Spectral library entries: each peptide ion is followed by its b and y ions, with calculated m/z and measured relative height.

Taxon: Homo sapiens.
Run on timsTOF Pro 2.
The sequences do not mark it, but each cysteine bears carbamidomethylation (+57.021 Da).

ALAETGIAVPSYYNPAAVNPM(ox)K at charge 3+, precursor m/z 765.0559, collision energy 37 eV
{385.208, 999} b4+
{391.201, 540} y3+
{422.223, 721} y8++
{486.256, 783} b5+
{505.244, 773} y4+
{543.277, 705} b6+
{604.312, 350} y5+
{656.361, 561} b7+
{675.349, 566} y6+
{727.398, 546} b8+
{734.350, 623} y13++
{746.387, 592} y7+
{826.467, 618} b9+
{843.439, 773} y8+
{957.482, 500} y9+
{1173.615, 330} b12+

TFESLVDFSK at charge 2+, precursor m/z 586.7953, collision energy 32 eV
{234.145, 387} y2+
{249.123, 471} b2+
{378.166, 252} b3+
{381.213, 956} y3+
{465.198, 313} b4+
{496.240, 920} y4+
{578.282, 237} b5+
{595.309, 826} y5+
{677.350, 186} b6+
{708.393, 329} y6+
{792.377, 237} b7+
{795.425, 548} y7+
{924.467, 999} y8+
{1071.536, 303} y9+

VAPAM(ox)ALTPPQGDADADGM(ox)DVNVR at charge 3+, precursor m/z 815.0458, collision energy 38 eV
{274.187, 208} y2+
{339.203, 198} b4+
{486.238, 249} b5+
{557.275, 277} b6+
{602.326, 243} y5+
{670.359, 462} b7+
{749.361, 239} y6+
{771.407, 303} b8+
{788.339, 528} y15++
{806.383, 256} y7+
{836.865, 999} y16++
{868.460, 52} b9+
{887.389, 365} y17++
{921.409, 135} y8+
{965.512, 234} b10+
{979.450, 241} y19++
{992.447, 299} y9+
{1093.571, 226} b11+
{1107.474, 297} y10+
{1178.511, 303} y11+
{1350.559, 206} y13+

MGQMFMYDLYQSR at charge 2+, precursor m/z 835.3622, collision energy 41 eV
{317.128, 999} b3+
{390.210, 749} y3+
{448.168, 565} b4+
{553.273, 561} y4+
{595.237, 679} b5+
{666.357, 513} y5+
{726.277, 557} b6+
{781.384, 346} y6+
{944.447, 535} y7+
{1004.367, 337} b8+
{1075.488, 272} y8+
{1222.556, 206} y9+
{1353.597, 197} y10+

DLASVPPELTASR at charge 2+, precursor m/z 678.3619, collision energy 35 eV
{229.118, 70} b2+
{300.155, 156} b3+
{333.188, 56} y3+
{387.187, 150} b4+
{434.236, 141} y4+
{486.256, 130} b5+
{547.320, 54} y5+
{676.362, 45} y6+
{773.415, 124} y7+
{870.468, 999} y8+
{969.536, 79} y9+
{1056.568, 49} y10+
{1127.605, 41} y11+

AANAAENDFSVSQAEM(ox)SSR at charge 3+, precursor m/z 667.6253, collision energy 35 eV
{328.162, 999} b4+
{349.183, 509} y3+
{456.198, 846} y8++
{496.218, 338} y4+
{625.261, 546} y5+
{642.284, 555} b7+
{696.298, 287} y6+
{757.311, 384} b8+
{904.380, 624} b9+
{911.389, 421} y8+
{991.412, 522} b10+

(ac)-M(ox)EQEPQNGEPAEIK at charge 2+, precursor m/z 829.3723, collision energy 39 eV
{260.197, 570} y2+
{447.154, 941} b3+
{557.329, 999} y5+
{576.197, 468} b4+
{743.393, 359} y7+
{857.436, 653} y8+
{915.351, 685} b7+
{972.373, 557} b8+
{985.495, 557} y9+
{1082.548, 737} y10+
{1101.415, 333} b9+
{1211.590, 858} y11+
{1339.649, 544} y12+

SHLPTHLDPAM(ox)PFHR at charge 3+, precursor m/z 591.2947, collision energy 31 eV
{225.098, 425} b2+
{338.182, 999} b3+
{393.716, 615} b7++
{436.216, 466} y7++
{535.275, 34} b10++
{536.283, 418} b5+
{550.271, 421} y9++
{556.299, 636} y4+
{618.801, 306} y10++
{657.319, 421} b12++
{673.342, 466} b6+
{717.851, 336} y12++
{774.372, 578} y6+
{774.393, 326} y13++
{871.424, 360} y7+
{901.453, 299} b8+
{986.451, 347} y8+
{1099.535, 309} y9+

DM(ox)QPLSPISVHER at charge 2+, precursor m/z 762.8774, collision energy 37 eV
{263.070, 999} b2+
{391.128, 672} b3+
{441.220, 634} y3+
{540.289, 908} y4+
{601.265, 624} b5+
{627.321, 749} y5+
{688.297, 399} b6+
{740.405, 975} y6+
{837.458, 999} y7+
{898.434, 552} b8+
{924.490, 687} y8+
{1037.574, 283} y9+
{1134.627, 932} y10+
{1221.593, 48} b11+